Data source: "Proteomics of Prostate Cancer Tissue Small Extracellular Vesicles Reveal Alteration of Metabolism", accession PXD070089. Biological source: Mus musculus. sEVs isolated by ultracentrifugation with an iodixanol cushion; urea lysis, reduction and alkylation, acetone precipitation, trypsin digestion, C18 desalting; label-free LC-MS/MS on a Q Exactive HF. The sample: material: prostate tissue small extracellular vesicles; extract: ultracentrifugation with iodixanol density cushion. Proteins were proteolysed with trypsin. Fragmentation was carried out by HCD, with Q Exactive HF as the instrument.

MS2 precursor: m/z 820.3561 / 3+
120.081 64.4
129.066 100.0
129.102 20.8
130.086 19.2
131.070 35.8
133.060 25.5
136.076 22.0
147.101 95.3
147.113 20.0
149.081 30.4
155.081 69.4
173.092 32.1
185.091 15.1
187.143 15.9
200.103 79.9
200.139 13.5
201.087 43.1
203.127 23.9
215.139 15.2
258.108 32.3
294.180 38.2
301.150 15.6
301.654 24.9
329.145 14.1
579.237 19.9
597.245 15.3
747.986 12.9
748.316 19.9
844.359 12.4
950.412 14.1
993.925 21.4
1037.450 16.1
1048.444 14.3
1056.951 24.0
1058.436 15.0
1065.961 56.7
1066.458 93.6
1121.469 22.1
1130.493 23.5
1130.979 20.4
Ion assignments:
147.113	y1
294.180	y2
950.412	y15 2+
993.925	y16 2+
1037.450	y17 2+
1065.961	y18 2+
1130.493	y19 2+
129.066	b2
200.103	b3
329.145	b4
129.102	y1-H2O
130.086	y1-NH3
579.237	y9-NH3 2+
1056.951	y18-H2O 2+
1121.469	b12-NH3
301.150	a4
173.092	internal AE-CO
201.087	internal AE
258.108	internal QE
120.081	Imm-F
1066.458	y18 2+ M+1
Best candidate: AGAEGSSNVFSMFDQTQIQEFK plus a calcium ion in place of two protons (+37.947 Da), site not determined
P(correct): 40%
Alternatives: nothing close
Neutral mass: 2458.046 Da